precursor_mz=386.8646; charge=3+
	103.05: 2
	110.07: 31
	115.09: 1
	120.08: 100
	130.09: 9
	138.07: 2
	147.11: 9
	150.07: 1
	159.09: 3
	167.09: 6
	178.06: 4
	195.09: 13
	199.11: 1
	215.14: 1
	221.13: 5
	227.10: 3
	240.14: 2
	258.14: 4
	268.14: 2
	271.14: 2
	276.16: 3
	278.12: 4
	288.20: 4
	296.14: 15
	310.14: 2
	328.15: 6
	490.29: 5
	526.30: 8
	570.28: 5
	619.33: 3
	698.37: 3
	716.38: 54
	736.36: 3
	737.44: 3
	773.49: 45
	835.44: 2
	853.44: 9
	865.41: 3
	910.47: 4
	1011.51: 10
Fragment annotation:
110.07	Imm-H
120.08	Imm-F
130.09	y1-NH3
147.11	y1
167.09	GH-CO internal
195.09	GH internal
199.11	PE-CO internal
215.14	TL internal
221.13	a2
227.10	PE internal
258.14	y2-H2O
276.16	y2
278.12	TGH-H2O internal
296.14	TGH internal
310.14	PET-H2O internal
328.15	PET internal
490.29	y4
619.33	y5
698.37	y6-H2O
716.38	y6
835.44	y7-H2O
853.44	y7
865.41	b8-H2O
910.47	y8
1011.51	y9
Ranking:
  FTGHPETLEK (prob. 0.99)
Mods: none
Elemental formula: C52H79N13O17
Precursor mass error: +0.2 ppm
Cleavages seen: 8 of 9
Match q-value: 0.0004
Measured neutral mass: 1157.572 Da
Cleavage: one end was not made by the enzyme

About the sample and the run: Cleavage enzyme: trypsin.